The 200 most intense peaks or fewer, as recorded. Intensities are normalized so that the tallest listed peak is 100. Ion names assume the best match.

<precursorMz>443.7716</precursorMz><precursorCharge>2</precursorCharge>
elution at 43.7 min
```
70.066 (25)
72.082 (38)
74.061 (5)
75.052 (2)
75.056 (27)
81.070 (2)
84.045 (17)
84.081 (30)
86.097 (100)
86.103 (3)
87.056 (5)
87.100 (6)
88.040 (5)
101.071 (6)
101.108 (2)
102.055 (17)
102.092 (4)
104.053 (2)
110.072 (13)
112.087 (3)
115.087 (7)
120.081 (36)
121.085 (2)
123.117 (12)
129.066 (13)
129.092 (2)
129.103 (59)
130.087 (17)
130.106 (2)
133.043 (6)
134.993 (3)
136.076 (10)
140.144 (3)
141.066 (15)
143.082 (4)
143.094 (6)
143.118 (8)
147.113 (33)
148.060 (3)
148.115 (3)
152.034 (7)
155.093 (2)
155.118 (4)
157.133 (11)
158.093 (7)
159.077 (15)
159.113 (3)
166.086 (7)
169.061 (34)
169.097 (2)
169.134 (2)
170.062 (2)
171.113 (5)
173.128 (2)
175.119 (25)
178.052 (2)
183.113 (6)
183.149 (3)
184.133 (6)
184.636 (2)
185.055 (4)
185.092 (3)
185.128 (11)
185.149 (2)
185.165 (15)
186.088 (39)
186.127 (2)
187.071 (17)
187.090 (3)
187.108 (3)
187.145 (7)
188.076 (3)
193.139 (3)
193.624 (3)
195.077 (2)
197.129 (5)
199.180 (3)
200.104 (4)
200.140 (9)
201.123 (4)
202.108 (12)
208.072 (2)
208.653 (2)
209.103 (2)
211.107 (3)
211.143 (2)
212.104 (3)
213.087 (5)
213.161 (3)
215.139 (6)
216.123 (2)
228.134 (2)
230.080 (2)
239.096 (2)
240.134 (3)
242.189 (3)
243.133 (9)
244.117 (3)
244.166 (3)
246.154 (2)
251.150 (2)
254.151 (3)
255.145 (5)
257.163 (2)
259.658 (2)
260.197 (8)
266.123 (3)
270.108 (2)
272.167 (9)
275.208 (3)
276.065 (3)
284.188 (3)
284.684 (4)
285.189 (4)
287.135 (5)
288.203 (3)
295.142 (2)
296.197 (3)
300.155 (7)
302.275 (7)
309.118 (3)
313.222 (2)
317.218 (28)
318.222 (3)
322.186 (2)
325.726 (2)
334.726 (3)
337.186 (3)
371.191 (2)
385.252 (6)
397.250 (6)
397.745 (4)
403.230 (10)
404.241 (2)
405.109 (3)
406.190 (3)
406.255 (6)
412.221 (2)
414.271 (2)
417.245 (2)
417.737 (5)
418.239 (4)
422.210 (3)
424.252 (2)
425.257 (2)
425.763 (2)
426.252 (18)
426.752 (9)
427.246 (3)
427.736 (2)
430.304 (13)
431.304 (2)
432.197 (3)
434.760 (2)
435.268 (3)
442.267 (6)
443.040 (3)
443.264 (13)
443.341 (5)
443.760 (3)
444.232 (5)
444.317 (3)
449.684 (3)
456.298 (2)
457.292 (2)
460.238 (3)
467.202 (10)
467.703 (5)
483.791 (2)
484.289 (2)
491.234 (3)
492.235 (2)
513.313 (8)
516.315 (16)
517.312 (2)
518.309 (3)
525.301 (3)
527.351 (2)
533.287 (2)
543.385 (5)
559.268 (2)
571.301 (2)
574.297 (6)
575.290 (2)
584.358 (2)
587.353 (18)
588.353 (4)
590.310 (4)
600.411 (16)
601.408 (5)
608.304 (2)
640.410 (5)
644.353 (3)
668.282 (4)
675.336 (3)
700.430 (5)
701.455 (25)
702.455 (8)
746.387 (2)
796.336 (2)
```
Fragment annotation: 147.11 [y1] | 260.20 [y2] | 317.22 [y3] | 430.30 [y4] | 543.39 [y5] | 600.41 [y6] | 701.46 [y7] | 186.09 [b2] | 287.14 [b3] | 129.10 [y1-H2O] | 130.09 [y1-NH3] | 242.19 [y2-H2O] | 406.26 [y8-H2O^2+] | 169.06 [b2-NH3] | 270.11 [b3-NH3] | 158.09 [a2] | 74.06 [Imm-T] | 84.05 [Imm-Q-NH3] | 84.08 [Imm-K-NH3] | 86.10 [Imm-L/I] | 101.07 [Imm-Q] | 101.11 [Imm-K] | 87.10 [Imm-L/I isotope] | 130.11 [y1-H2O isotope] | 148.12 [y1 isotope] | 187.09 [b2 isotope] | 318.22 [y3 isotope] | 431.30 [y4 isotope] | 702.46 [y7 isotope]
Putative peptide: GQTGLIGLK - almost certain, 99%
Modified residues: none
Precursor mass error: +0.3 ppm
Backbone bonds with an ion: 7 of 8
Species: Ectocarpus siliculosus
Precursor neutral mass: 885.529 Da
Order not fixed by the main ion series: G1-Q2

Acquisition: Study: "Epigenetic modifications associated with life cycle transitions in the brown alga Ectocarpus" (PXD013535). The biological material was derived from Ectocarpus siliculosus. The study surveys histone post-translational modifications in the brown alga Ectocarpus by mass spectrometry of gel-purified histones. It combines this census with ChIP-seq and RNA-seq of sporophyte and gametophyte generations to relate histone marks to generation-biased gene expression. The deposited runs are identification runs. The sample: strain: Ec32; material: histones from isolated nuclei; extract: acid-extracted histones, SDS-PAGE gel band, protease digest. Cleaved with trypsin. Acquired on Q Exactive HF-X with HCD.